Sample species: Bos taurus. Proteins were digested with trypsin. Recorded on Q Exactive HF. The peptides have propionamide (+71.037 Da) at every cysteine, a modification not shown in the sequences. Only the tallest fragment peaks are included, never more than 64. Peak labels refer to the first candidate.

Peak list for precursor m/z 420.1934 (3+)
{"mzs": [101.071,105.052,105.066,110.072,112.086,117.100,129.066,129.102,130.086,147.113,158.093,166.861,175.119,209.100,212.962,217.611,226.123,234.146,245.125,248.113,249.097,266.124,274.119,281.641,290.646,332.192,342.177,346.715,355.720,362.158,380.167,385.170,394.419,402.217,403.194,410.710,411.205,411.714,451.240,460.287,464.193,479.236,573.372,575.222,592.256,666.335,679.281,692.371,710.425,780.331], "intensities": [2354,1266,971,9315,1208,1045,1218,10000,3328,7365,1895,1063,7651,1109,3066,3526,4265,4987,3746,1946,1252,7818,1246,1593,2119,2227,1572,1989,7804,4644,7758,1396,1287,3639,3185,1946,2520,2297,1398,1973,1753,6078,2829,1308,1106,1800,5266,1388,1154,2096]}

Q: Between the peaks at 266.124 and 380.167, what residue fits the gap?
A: The two peaks differ by 114.043; this matches asparagine (N), residue mass 114.043.

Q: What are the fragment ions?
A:
y1 +K 147.113
y2 +S 234.146
y4 +DD 464.193
y5 +Q 592.256
y6 +S 679.281
y7 +T 780.331
b2 +HQ 266.124
b3 +N 380.167
b4 +V 479.236
b5 2+ +T 290.646
y1-H2O 129.102
y1-NH3 130.086
y5-NH3 575.222
b2-H2O 248.113
b2-NH3 249.097
b3-H2O 362.158
b5-H2O 2+ 281.641
a4 451.240
internal QNV 342.177
imm(Q) 101.071
imm(H) 110.072

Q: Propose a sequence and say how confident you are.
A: HQNVTSQDDSK (very high)

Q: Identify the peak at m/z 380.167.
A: m/z 380.167, ion b3, the first 3 residues (HQN), charge 1+.

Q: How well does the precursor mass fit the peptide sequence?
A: We calculate m/z 420.1935, so the error is -0.1 ppm.

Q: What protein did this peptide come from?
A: L-aminoadipate-semialdehyde dehydrogenase-phosphopantetheinyl transferase (AASDHPPT, F1MS62), residues 461 to 471.

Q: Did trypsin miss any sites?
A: Zero missed sites.